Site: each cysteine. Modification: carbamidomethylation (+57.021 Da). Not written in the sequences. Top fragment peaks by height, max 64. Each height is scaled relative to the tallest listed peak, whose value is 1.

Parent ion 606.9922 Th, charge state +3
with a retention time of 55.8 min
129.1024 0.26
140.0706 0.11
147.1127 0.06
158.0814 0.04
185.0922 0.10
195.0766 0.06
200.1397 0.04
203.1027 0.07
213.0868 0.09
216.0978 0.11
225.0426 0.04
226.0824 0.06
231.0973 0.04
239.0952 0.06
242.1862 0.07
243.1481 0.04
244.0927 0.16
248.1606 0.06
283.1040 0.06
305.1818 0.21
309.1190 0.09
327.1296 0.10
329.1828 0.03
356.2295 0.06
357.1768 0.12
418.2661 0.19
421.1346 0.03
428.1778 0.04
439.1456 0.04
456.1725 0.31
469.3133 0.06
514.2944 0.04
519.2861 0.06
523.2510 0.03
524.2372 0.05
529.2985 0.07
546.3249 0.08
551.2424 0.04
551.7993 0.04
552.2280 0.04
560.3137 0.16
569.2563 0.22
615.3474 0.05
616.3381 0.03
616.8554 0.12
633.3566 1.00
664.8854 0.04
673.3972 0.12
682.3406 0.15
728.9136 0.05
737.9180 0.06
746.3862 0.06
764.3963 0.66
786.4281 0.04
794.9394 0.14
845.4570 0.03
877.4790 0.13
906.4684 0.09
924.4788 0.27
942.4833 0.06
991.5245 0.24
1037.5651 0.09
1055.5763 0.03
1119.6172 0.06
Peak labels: [(633.3566, "y6"), (764.3963, "y7"), (129.1024, "y1-H2O"), (991.5245, "y9"), (305.1818, "y3"), (418.2661, "y4"), (560.3137, "y10++"), (877.4790, "y8"), (616.8554, "y11++"), (216.0978, "b2"), (1037.5651, "b10-H2O"), (546.3249, "y5"), (529.2985, "y5-NH3"), (242.1862, "int. IK"), (746.3862, "y7-H2O"), (248.1606, "y2"), (1119.6172, "y10"), (356.2295, "int. IKN"), (519.2861, "b10-H2O++"), (147.1127, "y1"), (469.3133, "int. IKNL"), (615.3474, "y6-H2O"), (551.7993, "y10-NH3++"), (1055.5763, "b10"), (329.1828, "int. SQL")]
Suggested sequence: SQATAQIKNLMSQLGTK
Posterior probability: 0.90
Modified residues: none
Molecular formula: C76H135N23O26S
From protein: Syntaxin-12 (STX12, Q86Y82)
Residues: 37-53
Order not fixed by the main ion series: S1-Q2, A3-Q6

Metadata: Sample from Homo sapiens. The method of fragmentation was HCD.